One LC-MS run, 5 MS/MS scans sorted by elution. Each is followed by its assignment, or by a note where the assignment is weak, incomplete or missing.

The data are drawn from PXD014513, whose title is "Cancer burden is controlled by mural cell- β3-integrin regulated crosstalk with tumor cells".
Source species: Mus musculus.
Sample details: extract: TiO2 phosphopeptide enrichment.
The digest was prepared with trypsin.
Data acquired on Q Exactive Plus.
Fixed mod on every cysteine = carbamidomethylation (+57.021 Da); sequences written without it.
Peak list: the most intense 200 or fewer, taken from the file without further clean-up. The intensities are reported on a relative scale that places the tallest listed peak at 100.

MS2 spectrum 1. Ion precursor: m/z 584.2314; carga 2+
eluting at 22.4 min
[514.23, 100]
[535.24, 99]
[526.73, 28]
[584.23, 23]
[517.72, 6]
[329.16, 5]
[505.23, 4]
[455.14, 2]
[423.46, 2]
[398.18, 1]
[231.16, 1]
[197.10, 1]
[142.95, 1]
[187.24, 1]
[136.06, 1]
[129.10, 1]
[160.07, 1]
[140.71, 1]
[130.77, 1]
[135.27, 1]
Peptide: unidentified
Neutral mass: 1166.448 Da

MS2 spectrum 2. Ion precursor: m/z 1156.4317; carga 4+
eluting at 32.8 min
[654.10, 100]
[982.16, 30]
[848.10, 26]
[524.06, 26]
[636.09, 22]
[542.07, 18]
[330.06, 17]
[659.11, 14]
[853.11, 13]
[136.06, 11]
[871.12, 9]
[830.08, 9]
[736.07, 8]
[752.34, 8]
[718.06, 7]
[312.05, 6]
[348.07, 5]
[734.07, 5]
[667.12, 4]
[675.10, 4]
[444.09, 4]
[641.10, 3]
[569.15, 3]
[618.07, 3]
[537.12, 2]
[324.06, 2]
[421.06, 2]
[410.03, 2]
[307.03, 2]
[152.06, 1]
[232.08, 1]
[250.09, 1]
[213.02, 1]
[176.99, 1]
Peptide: not identified
Neutral mass: 4621.698 Da

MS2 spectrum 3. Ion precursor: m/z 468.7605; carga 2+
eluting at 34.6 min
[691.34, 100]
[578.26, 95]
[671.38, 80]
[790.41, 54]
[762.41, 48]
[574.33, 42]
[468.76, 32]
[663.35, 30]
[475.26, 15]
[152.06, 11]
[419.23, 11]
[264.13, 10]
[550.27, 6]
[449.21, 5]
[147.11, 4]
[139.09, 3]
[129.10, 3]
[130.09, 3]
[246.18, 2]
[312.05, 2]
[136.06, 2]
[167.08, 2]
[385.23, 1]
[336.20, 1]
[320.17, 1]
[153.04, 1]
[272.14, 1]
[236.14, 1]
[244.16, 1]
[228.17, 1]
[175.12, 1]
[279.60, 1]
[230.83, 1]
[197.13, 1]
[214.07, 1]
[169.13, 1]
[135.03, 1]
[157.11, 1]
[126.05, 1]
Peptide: RYEEIVK (confidence 85%); or something unlisted (confidence 15%)
Taxon: Mus musculus | Neutral mass: 935.506 Da
Fragment annotation: 129.10 [y1-H2O], 130.09 [y1-NH3], 147.11 [y1], 228.17 [y2-H2O], 246.18 [y2], 320.17 [b2], 449.21 [b3], 468.76 [precursor++], 578.26 [b4], 663.35 [a5], 691.34 [b5], 762.41 [a6], 790.41 [b6]

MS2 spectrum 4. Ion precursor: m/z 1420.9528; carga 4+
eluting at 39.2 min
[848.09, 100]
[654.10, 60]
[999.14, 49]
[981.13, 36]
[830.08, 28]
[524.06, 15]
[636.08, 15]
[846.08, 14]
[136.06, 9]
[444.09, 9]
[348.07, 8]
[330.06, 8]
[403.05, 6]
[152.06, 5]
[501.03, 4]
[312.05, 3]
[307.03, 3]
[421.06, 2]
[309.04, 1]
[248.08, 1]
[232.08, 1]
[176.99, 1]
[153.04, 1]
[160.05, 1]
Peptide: no peptide assigned
Neutral mass: 5679.782 Da

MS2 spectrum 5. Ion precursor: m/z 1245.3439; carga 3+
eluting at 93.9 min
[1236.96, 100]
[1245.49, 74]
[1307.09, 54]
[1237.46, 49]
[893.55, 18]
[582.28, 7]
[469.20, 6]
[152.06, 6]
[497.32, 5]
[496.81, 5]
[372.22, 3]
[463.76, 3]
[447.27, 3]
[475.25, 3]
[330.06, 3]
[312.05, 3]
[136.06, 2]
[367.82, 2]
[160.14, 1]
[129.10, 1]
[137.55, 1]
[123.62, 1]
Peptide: no confident match
Neutral mass: 3733.010 Da